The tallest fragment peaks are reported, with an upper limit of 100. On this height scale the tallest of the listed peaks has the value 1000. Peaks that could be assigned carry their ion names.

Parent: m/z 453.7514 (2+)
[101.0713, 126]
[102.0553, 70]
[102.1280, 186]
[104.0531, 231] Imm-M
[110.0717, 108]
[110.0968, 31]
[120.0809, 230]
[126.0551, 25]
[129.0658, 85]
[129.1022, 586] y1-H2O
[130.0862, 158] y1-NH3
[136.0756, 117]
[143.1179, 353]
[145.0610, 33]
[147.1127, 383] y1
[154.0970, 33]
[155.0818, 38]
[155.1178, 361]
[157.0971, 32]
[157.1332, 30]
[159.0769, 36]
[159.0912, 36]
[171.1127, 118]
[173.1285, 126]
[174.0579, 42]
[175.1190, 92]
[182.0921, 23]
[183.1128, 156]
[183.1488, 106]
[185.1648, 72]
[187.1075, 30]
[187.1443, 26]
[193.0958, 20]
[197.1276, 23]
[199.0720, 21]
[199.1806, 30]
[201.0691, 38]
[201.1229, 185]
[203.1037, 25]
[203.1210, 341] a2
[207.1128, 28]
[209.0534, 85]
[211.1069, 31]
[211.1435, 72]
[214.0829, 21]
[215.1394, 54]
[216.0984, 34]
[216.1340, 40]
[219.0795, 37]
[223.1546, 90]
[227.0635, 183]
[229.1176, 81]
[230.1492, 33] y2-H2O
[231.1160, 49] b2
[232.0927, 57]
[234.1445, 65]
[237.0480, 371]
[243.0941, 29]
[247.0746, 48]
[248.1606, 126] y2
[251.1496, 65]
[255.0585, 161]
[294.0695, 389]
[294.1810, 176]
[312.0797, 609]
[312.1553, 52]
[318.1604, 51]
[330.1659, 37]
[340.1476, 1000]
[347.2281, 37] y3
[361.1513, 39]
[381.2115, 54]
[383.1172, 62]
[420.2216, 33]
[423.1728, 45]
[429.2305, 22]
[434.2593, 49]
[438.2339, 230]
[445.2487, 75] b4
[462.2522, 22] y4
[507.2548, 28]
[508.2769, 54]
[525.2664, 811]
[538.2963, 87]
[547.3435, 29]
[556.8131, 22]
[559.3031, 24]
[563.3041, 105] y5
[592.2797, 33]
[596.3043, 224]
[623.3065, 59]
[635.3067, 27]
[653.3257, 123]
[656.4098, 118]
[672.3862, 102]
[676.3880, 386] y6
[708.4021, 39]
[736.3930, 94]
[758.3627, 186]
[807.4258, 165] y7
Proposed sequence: VMLTDVTK 0.99
Calculated monoisotopic mass: 905.4892 Da | Error: -1.1 ppm | Matched intensity: 22% | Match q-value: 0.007 | Protein: Titin isoform X1 (ttn.1, A0AC58GHJ4) | Position in protein: 18563-18570 | Species: Danio rerio | Precursor neutral mass: 905.488 Da | Order taken from the database: none

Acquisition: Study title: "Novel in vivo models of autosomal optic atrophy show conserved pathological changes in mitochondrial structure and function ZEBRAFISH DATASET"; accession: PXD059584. Derived from Danio rerio. Experimental condition: material: larval heads. The sample was digested using trypsin. Source instrument: Q Exactive. Peaks come from MaxQuant's processed lists, in which most multiply charged fragments are given as 1+.